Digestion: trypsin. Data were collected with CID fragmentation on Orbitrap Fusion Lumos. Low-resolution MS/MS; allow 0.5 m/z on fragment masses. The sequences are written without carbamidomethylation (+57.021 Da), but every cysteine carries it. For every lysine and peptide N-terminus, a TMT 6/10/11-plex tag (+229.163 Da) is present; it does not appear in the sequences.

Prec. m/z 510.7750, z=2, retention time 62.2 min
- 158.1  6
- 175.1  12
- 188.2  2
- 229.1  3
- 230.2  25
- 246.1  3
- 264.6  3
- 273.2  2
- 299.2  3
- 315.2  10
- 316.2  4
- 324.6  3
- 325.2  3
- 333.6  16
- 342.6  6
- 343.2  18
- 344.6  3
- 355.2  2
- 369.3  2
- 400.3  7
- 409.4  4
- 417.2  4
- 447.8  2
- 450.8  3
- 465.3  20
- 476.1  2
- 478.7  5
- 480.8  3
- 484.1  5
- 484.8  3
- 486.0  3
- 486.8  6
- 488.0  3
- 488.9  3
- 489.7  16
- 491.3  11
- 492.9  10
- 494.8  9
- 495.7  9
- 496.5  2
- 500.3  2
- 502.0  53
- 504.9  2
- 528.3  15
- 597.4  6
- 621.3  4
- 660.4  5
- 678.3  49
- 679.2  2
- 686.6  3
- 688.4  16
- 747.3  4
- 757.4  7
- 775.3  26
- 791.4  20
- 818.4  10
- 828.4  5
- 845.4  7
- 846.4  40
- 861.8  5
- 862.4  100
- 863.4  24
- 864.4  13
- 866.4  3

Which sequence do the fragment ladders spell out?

With a charge of 2+, the precursor at m/z 510.7750 amounts to 1019.535 Da as a neutral molecule.

y-ion series, C-terminus onward, starting at 19.018 (water plus a proton):
y1 175.1: +156.1 = R
y2 246.1: +71.0 = A
y? 621.3: +375.2 = an unresolved gap
y? 678.3: +57.0 = G
Last y ion to whole peptide (MH+): 342.2 = L/I with the terminal +229.16

b series, read from the N-terminus, beginning at a proton (1.007):
b1 343.2: +342.2 = L/I with the terminal +229.16
b2 400.3: +57.1 = G
b3 528.3: +128.0 = Q
b4 688.4: +160.1 = C(+57.02)
b5 775.3: +86.9 = S
b6 846.4: +71.1 = A
Mass difference, last b ion to MH+ minus H2O: 156.1 = R

The assignment is LGQCSAR, and calculation gives its mass as 1019.539 Da. The ladders do not distinguish L from I.

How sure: 99%
Labelled peaks:
ion	m/z
y1-NH3	158.1
y1	175.1
y2-NH3	229.1
y2	246.1
a1	315.2
b1	343.2
b2	400.3
y4-NH3	476.1
a3	500.3
precursor-H2O²⁺	502.0
b3	528.3
y5	621.3
y6	678.3
y6 M+1	679.2
b4	688.4
b5-H2O	757.4
b5	775.3
a6	818.4
b6-H2O	828.4
b6	846.4